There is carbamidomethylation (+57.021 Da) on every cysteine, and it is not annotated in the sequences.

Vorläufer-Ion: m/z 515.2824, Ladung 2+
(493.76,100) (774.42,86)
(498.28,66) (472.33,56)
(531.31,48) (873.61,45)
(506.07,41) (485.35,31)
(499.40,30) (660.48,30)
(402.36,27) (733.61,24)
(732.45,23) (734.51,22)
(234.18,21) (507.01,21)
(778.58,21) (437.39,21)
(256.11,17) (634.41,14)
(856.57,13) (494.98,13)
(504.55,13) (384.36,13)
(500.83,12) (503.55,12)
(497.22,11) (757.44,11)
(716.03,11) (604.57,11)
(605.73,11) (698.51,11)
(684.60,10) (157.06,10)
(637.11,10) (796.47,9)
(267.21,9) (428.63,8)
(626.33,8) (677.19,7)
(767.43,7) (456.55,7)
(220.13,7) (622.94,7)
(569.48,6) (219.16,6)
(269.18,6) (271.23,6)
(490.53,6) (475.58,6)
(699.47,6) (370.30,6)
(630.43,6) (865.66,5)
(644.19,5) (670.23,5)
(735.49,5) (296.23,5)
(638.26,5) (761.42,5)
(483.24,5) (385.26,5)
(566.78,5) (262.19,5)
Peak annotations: 234.18 = y2 +SK, 531.31 = y5 +PTV, 660.48 = y6 +E, 774.42 = y7 +N, 873.61 = y8 +V, 437.39 = y8^2, 157.06 = b1 +(+43.01)-L, 256.11 = b2 +V, 370.30 = b3 +N, 796.47 = b7, 757.44 = y7-17, 856.57 = y8-17, 778.58 = b7-18, 506.07 = precursor-18^2
Best match: (+43.01)-LVNEPTVSK
Confidence in the match: 0.85
Other contenders: anything else 0.15
PTMs: carbamylation on the N-terminus
Calculated monoisotopic mass: 1028.5502 Da
Precursor error: +0.0 ppm
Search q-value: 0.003
Source protein: Phosphoenolpyruvate-protein phosphotransferase (ptsI, P08838)
Protein positions: 256-264
Taxon: Bacillus subtilis
Residues whose order the peaks leave open: P5-V7, S8-K9

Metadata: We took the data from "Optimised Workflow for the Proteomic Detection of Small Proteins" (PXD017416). Source organism: Bacillus subtilis subsp. subtilis str. 168. Sample conditions: strain: 168 trp+; material: cells; extract: Lys-C digest; method: LTQ Orbitrap Elite, CID. The fragmentation method was CID. Fragment tolerance: 0.5 m/z.